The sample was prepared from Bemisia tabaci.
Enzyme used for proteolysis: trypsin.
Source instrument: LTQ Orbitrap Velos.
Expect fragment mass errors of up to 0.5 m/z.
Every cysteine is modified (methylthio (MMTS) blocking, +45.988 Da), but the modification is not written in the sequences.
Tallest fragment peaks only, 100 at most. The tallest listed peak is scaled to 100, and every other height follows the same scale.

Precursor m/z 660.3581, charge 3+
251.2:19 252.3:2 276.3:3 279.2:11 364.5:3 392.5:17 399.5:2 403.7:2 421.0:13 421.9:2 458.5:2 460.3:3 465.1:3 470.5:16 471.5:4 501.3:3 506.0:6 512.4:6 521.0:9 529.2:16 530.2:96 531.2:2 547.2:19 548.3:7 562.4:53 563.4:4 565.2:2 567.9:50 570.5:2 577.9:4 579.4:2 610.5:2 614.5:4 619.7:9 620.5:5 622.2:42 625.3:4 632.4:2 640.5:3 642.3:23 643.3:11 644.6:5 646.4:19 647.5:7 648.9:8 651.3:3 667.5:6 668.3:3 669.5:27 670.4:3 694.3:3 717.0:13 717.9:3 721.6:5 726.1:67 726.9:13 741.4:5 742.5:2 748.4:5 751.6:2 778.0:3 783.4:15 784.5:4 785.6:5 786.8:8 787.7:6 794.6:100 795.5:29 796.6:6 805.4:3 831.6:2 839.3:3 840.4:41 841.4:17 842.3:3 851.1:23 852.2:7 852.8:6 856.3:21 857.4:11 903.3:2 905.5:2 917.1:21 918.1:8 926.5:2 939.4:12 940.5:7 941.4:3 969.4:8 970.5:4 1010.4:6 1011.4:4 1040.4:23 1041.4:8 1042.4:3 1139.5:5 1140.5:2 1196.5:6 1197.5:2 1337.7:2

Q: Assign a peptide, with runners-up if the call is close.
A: DYIHIVDLAVGHVSALEK
ID confidence: 99%

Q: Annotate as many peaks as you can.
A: y7^2+ = 392.5; y8^2+ = 421.0; y4 = 460.3; y9^2+ = 470.5; b9^2+ = 521.0; b4 = 529.2; y15^3+ = 530.2; y5 = 547.2; y5 iso1 = 548.3; y11^2+ = 562.4; y16^3+ = 567.9; y12^2+ = 619.7; y17^3+ = 622.2; b5 = 642.3; b5 iso1 = 643.3; y6 = 646.4; y6 iso1 = 647.5; b12^2+ = 667.5; y13^2+ = 669.5; b13^2+ or y14-H2O^2+ = 717.0; y14^2+ = 726.1; b6 = 741.4; b6 iso1 = 742.5; y7 = 783.4; y7 iso1 = 784.5; y15^2+ = 794.6; y8 = 840.4; y8 iso1 = 841.4; y16^2+ = 851.1; b7 = 856.3; b7 iso1 = 857.4; b17^2+ = 917.1; y9 = 939.4; y9 iso1 = 940.5; y10 = 1010.4; y10 iso1 = 1011.4; b9 = 1040.4; b9 iso1 = 1041.4; b10 = 1139.5; b10 iso1 = 1140.5; b11 = 1196.5; b11 iso1 = 1197.5; y13 = 1337.7

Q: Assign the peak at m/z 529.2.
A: At m/z 529.2 the ion is b4, which denotes the first 4 residues (DYIH), charge 1+.

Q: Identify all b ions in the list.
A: b4, b5, b6, b7, b9, b10, b11, b12 and b17.

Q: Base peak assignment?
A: The m/z 794.6 peak is y15^2+, meaning the last 15 residues (HIVDLAVGHVSALEK), charge 2+.